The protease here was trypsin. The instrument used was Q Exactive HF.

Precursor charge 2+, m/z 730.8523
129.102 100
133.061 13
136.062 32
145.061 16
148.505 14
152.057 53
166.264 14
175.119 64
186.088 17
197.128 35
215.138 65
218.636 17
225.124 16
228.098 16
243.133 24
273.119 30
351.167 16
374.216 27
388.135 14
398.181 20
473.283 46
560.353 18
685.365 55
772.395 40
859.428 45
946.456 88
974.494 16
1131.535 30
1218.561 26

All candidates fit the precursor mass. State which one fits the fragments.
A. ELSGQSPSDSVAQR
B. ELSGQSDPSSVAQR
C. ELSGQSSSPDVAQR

Candidate C: ELSGQSSSPDVAQR.

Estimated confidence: 0.99
Fragment assignments: {"175.12": "y1 +R", "374.22": "y3 +AQ", "473.28": "y4 +V", "685.37": "y6 +PD", "772.40": "y7 +S", "859.43": "y8 +S", "946.46": "y9 +S", "1131.54": "y11 +GQ", "1218.56": "y12 +S", "243.13": "b2 +EL", "225.12": "b2-H2O", "215.14": "a2", "145.06": "internal SG", "186.09": "internal GQ", "273.12": "internal SGQ"}